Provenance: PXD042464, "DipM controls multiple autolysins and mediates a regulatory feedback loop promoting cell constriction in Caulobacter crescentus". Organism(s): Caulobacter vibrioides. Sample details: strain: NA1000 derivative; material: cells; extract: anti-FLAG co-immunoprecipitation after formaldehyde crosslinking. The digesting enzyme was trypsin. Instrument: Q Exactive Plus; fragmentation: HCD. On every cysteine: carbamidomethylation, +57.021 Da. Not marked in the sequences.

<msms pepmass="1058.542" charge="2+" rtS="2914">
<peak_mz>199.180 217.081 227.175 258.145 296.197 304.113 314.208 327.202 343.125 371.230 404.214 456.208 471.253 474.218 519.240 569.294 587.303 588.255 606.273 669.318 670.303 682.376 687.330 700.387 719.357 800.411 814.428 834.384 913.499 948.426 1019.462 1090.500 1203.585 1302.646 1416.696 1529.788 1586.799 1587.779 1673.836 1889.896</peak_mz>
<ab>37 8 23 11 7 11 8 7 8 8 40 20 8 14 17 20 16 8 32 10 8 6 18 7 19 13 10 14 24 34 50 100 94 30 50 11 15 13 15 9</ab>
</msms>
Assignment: IISESGLNVIAANDLSDGAEK
Estimated probability: 99%
Modified residues: none
Calculated mass: 2115.0695 Da
Intensity explained: 85%
Fragment annotation:
a_2	199.180
internal SE	217.081
b_2	227.175
y_2-H2O	258.145
b_3-H2O	296.197
internal SES	304.113
b_3	314.208
internal LNV	327.202
y_4	404.214
y_5	519.240
b_6-H2O	569.294
b_6	587.303
y_6	606.273
b_7-H2O	682.376
b_7	700.387
y_7	719.357
b_8	814.428
y_8	834.384
b_9	913.499
y_9	948.426
y_10	1019.462
y_11	1090.500
y_12	1203.585
y_13	1302.646
y_14	1416.696
y_15	1529.788
y_16	1586.799
y_17	1673.836
y_19	1889.896